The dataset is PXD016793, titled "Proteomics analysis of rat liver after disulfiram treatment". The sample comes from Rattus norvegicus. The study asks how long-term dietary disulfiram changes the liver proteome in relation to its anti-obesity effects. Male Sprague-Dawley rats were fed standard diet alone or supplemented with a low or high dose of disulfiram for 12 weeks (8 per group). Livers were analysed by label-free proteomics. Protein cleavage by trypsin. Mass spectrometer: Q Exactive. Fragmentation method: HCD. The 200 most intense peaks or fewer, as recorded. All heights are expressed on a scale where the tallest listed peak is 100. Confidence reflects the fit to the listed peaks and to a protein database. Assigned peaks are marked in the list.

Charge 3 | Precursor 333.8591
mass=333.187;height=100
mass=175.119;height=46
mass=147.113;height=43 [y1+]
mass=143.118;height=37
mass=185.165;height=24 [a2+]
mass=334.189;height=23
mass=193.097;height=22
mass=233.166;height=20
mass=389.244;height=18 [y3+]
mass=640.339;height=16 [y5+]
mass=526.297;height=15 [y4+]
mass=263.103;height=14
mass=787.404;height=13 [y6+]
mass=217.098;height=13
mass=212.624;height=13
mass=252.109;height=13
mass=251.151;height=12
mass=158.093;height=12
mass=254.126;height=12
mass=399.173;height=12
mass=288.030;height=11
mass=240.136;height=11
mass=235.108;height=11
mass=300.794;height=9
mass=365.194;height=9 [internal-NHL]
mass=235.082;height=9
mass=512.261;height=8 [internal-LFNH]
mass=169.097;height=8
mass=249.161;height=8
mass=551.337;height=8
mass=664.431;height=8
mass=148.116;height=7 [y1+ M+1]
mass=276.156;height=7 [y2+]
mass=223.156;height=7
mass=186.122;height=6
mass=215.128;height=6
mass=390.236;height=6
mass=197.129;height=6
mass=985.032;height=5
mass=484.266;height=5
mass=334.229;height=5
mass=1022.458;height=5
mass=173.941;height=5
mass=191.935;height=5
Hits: {"VLFNHLEK": "secure"}
Modified residues: none; Molecular formula: C47H74N12O12; Calculated mass: 998.5549 Da; Error: +0.6 ppm; Share of listed intensity explained: 25%; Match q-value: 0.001; Precursor neutral mass: 998.555 Da